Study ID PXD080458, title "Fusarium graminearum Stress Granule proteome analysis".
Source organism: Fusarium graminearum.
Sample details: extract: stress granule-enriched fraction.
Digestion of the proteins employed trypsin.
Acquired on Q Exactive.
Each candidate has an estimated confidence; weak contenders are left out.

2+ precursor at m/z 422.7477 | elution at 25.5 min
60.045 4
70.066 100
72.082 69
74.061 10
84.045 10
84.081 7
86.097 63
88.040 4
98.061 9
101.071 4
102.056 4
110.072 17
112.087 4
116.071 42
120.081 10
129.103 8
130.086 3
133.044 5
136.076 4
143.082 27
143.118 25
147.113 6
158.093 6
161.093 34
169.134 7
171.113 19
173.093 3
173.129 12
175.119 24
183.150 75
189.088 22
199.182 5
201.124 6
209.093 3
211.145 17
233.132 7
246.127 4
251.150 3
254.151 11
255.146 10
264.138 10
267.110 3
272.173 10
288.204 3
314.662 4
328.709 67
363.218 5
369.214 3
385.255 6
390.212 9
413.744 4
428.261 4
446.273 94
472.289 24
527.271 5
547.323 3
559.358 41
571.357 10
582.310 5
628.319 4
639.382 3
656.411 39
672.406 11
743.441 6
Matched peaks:
y1 175.119
y2 288.204
y4 446.273
y5 559.358
y6 656.411
y6++ 328.709
b2 189.088
y1-NH3 158.093
y4-H2O 428.261
y6-NH3 639.382
a1 60.045
a2 161.093
parent-H2O++ 413.744
IG-CO internal 143.118
IG internal 171.113
PI-CO internal 183.150
PI internal 211.145
TPIG internal 369.214
imm. P 70.066
imm. T 74.061
imm. L/I 86.097
imm. R-NH3 112.087
Sequence: STPIGTIR, 99%
Modifications: none; Molecular formula: C36H65N11O12; Calculated monoisotopic mass: 843.4814 Da; Precursor error: -0.7 ppm; Matched intensity: 62%; Backbone bonds with an ion: 5 of 7; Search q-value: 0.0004; From protein: Uncharacterized protein (FUG_LOCUS355980, A0A2H3G4A4); Residues: 98-105; Protein's organism: Gibberella zeae